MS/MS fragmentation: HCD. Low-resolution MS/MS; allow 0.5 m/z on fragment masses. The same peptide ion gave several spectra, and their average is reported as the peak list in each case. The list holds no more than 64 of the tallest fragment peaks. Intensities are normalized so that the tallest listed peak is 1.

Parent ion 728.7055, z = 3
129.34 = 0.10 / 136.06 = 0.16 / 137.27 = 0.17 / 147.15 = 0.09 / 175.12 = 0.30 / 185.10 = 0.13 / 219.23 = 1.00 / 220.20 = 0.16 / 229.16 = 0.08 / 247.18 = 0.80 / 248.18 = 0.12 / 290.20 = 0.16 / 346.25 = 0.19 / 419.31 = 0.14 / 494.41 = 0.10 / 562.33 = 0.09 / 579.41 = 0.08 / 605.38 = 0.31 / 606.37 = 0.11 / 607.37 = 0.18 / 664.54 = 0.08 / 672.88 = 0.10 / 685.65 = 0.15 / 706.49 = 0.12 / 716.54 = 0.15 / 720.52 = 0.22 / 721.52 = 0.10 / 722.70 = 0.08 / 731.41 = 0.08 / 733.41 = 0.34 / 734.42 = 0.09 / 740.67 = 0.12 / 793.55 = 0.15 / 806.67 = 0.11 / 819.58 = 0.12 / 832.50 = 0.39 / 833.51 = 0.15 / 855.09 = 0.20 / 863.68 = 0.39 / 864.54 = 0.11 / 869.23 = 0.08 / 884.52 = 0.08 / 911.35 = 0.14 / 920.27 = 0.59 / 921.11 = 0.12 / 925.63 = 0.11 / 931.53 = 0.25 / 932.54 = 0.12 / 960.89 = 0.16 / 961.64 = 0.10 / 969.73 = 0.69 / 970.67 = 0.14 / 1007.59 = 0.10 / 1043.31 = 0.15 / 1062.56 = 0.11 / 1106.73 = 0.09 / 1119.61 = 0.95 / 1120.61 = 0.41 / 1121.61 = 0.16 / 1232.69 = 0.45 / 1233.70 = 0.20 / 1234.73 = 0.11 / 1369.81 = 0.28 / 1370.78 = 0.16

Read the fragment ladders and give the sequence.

With a charge of 3+, the precursor at m/z 728.7055 amounts to 2183.095 Da as a neutral molecule.

The y series goes from the C-terminus, and its starting value is water plus a proton (19.018):
y1 175.12: +156.10 = R
y2 290.20: +115.08 = D
y3 419.31: +129.11 = E
y4 605.38: +186.07 = W
y5 733.41: +128.03 = K/Q
y6 832.50: +99.09 = V
y7 931.53: +99.03 = V
y8 1062.56: +131.03 = M
y9 1119.61: +57.05 = G
y10 1232.69: +113.08 = L/I
y11 1369.81: +137.12 = H
From the end of the y ladder to the whole peptide (MH+): 814.29 = residues not identified by this step

b series from the N-terminal end, starting value H+ (1.007):
b2 247.18: +246.17 = maybe D + M, or F + V, or M(+15.99) + V; order not shown
b3 346.25: +99.07 = V

b 346.25 plus y 1369.81 differs from the neutral mass plus two protons by 469.05 = residues not identified by this step

Partial sequence: [246.17 Da]V[469.05 Da]HLGMVV(K/Q)WEDR. L = Leu or Ile.

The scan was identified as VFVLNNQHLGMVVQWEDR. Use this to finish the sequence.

VF accounts for the 246.17 gap (calc. 246.137).
LNNQ accounts for the 469.05 gap (calc. 469.228).
Calculated mass 2183.095 Da; observed 2183.095 Da.

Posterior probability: 99%
Assigned peaks: 219.23 a2 | 1119.61 y9 | 247.18 b2 | 969.73 y16²⁺ | 920.27 y15²⁺ | 1232.69 y10 | 1120.61 y9 iso1 | 863.68 y14²⁺ | 832.50 y6 | 733.41 y5 | 605.38 y4 | 175.12 y1 | 1369.81 y11 | 931.53 y7 | 1233.70 y10 iso1 | 346.25 b3 | 290.20 y2 | 1370.78 y11 iso1 | 1043.31 y17²⁺ | 685.65 y11²⁺ | 833.51 y6 iso1 | 419.31 y3 | 932.54 y7 iso1 | 1062.56 y8 | 806.67 y13²⁺ | 606.37 y4 iso1 | 734.42 y5 iso1 | 229.16 b2-H2O